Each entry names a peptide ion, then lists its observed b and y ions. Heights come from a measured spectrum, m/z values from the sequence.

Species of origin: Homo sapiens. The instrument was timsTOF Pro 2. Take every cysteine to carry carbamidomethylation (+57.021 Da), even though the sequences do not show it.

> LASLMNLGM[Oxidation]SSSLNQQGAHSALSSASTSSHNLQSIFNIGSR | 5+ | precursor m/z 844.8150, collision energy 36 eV
```text
[272.16, 517] (b3)
[319.17, 517] (y3)
[347.19, 999] (y6^2)
[385.24, 721] (b4)
[432.26, 375] (y4)
[511.27, 766] (y9^2)
[516.29, 999] (b5)
[546.30, 704] (y5)
[630.33, 454] (b6)
[693.37, 624] (y6)
[736.88, 829] (y13^2)
[743.41, 346] (b7)
[780.40, 630] (y14^2)
[800.43, 221] (b8)
[806.45, 619] (y7)
[830.92, 443] (y15^2)
[874.44, 647] (y16^2)
[893.48, 676] (y8)
[909.96, 573] (y17^2)
[947.47, 732] (b9)
[953.47, 704] (y18^2)
[996.99, 505] (y19^2)
[1021.54, 403] (y9)
[1034.50, 397] (b10)
[1121.53, 397] (b11)
[1134.63, 119] (y10)
[1248.67, 318] (y11)
```

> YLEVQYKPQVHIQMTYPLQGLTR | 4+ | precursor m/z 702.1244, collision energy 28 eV
```text
[277.15, 341] (b2)
[392.74, 999] (y7^2)
[446.27, 320] (y4)
[574.33, 471] (y5)
[624.83, 32] (b10^2)
[687.41, 341] (y6)
[784.47, 471] (y7)
[796.39, 229] (b6)
[929.98, 380] (b15^2)
[941.50, 32] (y16^2)
[1011.51, 454] (b16^2)
[1116.58, 292] (b18^2)
[1179.62, 176] (y10)
[1248.66, 151] (b10)
```

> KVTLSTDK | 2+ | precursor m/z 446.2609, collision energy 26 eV
```text
[262.14, 999] (y2)
[363.19, 640] (y3)
[450.22, 364] (y4)
[563.30, 500] (y5)
[664.35, 552] (y6)
[745.41, 488] (b7)
[763.42, 752] (y7)
```

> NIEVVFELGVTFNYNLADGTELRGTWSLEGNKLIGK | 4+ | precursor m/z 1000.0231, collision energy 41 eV
```text
[357.18, 170] (b3)
[456.25, 999] (b4)
[555.31, 58] (b5)
[558.40, 246] (y5)
[622.85, 291] (y11^2)
[702.38, 176] (b6)
[831.42, 79] (b7)
[944.51, 179] (b8)
[1058.62, 140] (y10)
[1073.07, 358] (y20^2)
[1100.60, 282] (b10)
[1186.63, 273] (y22^2)
[1326.67, 179] (b24^2)
[1449.24, 285] (y26^2)
```

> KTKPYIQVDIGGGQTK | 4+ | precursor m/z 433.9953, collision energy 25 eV
```text
[248.16, 852] (y2)
[433.24, 999] (y4)
[490.26, 266] (y5)
[537.30, 972] (b9^2)
[547.28, 678] (y6)
[618.36, 431] (b5)
[660.37, 220] (y7)
[731.45, 825] (b6)
[775.39, 504] (y8)
[859.50, 431] (b7)
```

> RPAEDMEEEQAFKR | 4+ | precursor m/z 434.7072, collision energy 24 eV
```text
[303.21, 999] (y2)
[325.19, 389] (y5^2)
[569.27, 527] (b5)
[649.38, 759] (y5)
[700.31, 749] (b6)
[778.42, 83] (y6)
[907.46, 620] (y7)
```

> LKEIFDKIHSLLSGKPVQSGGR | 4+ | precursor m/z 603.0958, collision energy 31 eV
```text
[350.69, 702] (y7^2)
[371.23, 999] (b3)
[484.31, 593] (b4)
[603.32, 851] (y6)
[700.37, 271] (y7)
[711.89, 702] (y14^2)
[832.48, 638] (y16^2)
[874.50, 503] (b7)
[987.59, 155] (b8)
[1085.61, 490] (y11)
```

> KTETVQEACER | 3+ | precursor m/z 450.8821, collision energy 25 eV
```text
[460.24, 999] (b4)
[464.19, 812] (y3)
[535.23, 683] (y4)
[559.31, 618] (b5)
[664.27, 704] (y5)
[687.37, 439] (b6)
[792.33, 388] (y6)
[816.41, 740] (b7)
```

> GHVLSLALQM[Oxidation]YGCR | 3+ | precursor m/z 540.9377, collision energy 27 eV
```text
[392.17, 575] (y3)
[407.24, 471] (b4)
[472.21, 569] (y7^2)
[555.23, 745] (y4)
[607.36, 233] (b6)
[678.39, 999] (b7)
[702.27, 373] (y5)
[791.48, 383] (b8)
[830.33, 487] (y6)
[919.54, 357] (b9)
```